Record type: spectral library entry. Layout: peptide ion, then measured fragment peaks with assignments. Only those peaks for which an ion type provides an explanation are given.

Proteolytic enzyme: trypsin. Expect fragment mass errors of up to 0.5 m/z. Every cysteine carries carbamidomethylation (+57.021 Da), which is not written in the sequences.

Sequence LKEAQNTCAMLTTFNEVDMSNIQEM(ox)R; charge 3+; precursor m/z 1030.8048
451.3[200] "y3"
579.3[439] "y4"
692.3[413] "y5"
806.4[450] "y6"
807.3[205] "y6 iso1"
862.6[274] "b15^2+"
893.4[815] "y7"
894.5[486] "y7 iso1"
927.0[392] "b16^2+"
1139.5[999] "y9"
1140.5[601] "y9 iso1"
1147.5[335] "b10"
1238.6[692] "y10"
1239.6[323] "y10 iso1"
1247.7[339] "b22-H2O^2+"
1256.8[912] "b22^2+"
1260.5[404] "b11"
1320.9[653] "b23^2+"
1361.7[186] "b12"
1385.5[232] "b24^2+"
1481.7[329] "y12"
Reliability: confident, 99%

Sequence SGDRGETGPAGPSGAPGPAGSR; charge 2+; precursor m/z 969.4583
416.1[19] "b4"
602.4[41] "b6"
624.5[101] "y7-NH3"
641.5[195] "y7"
642.5[51] "y7 iso1"
694.3[22] "y8-H2O"
760.4[59] "b8"
769.3[70] "y9"
840.2[999] "y19^2+"
897.8[126] "y20^2+"
917.2[166] "y21-H2O^2+"
928.2[167] "b10"
1010.5[136] "y12"
1011.7[34] "y12 iso1"
1178.6[118] "y14"
1179.5[39] "y14 iso1"
1208.7[32] "b14-H2O"
1226.6[63] "b14"
1235.6[128] "y15"
1236.8[107] "y15 iso1"
1297.6[238] "b15"
1298.8[108] "b15 iso1"
1336.8[140] "y16"
1337.9[42] "y16 iso1"
1522.8[36] "y18"
1763.9[30] "b21"
1764.9[27] "b21 iso1"
Reliability: confident, 99%

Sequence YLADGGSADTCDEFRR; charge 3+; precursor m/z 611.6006
249.2[91] "a2"
277.2[66] "b2"
686.2[132] "y12^2+"
743.6[177] "y13^2+"
779.1[999] "y14^2+"
835.7[42] "y15^2+"
Reliability: confident, 99%

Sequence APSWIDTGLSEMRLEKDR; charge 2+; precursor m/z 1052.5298
418.3[83] "y3"
660.3[89] "y5"
667.5[35] "y11^2+"
670.3[121] "b6"
709.1[95] "y12-H2O^2+"
718.2[999] "y12^2+"
925.2[140] "y15^2+"
929.5[88] "y7-H2O"
947.5[110] "y7"
968.7[595] "y16^2+"
1017.2[154] "y17^2+"
1028.4[187] "b10"
1145.6[31] "y9-H2O"
1260.6[170] "a12"
1316.8[29] "y11-NH3"
1434.8[154] "y12"
1435.7[80] "y12 iso1"
1444.7[28] "b13"
1532.6[45] "y13-NH3"
1686.9[109] "b15"
1688.0[30] "b15 iso1"
1930.1[325] "b17"
Reliability: confident, 99%

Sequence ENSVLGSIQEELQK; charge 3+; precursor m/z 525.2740
275.2[84] "y2"
391.7[209] "b8-H2O^2+"
412.2[379] "b4-H2O"
444.3[131] "y7^2+"
507.3[750] "y9-H2O^2+"
516.2[999] "y9^2+"
573.0[387] "y10^2+"
646.4[213] "y5"
650.3[204] "b12^2+"
669.3[133] "b7-H2O"
687.3[157] "b7"
757.4[84] "y6-NH3"
774.5[321] "y6"
775.6[96] "y6 iso1"
800.5[51] "b8"
Reliability: confident, 99%